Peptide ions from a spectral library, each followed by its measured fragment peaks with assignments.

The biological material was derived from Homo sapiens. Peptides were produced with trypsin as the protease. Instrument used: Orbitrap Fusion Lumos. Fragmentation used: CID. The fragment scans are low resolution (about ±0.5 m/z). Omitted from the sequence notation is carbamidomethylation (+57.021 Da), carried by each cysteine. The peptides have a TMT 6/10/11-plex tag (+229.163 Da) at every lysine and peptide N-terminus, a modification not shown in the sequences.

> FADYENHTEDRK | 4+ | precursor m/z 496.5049
230.2	12	?
266.7	16	y2++
324.2	47	y3++
333.0	5	?
338.7	6	?
365.4	8	?
371.1	8	?
376.3	11	y1+
377.0	21	y7+++ or b1+
388.6	4	?
420.0	4	?
430.3	5	?
436.8	5	?
439.3	26	y5++
443.3	3	?
448.5	7	?
456.3	3	?
460.1	7	?
462.4	20	?
463.4	5	?
464.7	18	?
466.1	5	?
468.4	31	?
469.3	6	?
472.6	4	?
473.6	7	?
474.3	100	y9+++
475.1	6	?
475.9	5	?
478.7	8	?
480.3	7	?
481.2	5	?
484.6	14	?
485.5	6	?
486.9	9	?
487.7	41	?
489.1	3	?
490.4	7	?
492.0	9	precursor-H2O++++
507.8	22	y6++
530.8	7	?
536.9	14	?
539.8	4	?
542.7	22	?
553.9	5	b7++
556.1	13	?
562.3	4	?
563.3	69	b3+
564.8	41	y7++
595.6	3	?
606.3	5	?
609.0	5	?
610.1	4	?
620.6	16	?
629.4	12	y8++ or y3-H2O+
646.8	3	?
651.2	4	?
660.0	17	b9-H2O++
668.9	25	b9++
710.8	3	?
717.7	5	?
726.3	16	b4+ or b10++
855.4	9	b5+
969.4	3	b6+
Probability correct: 0.99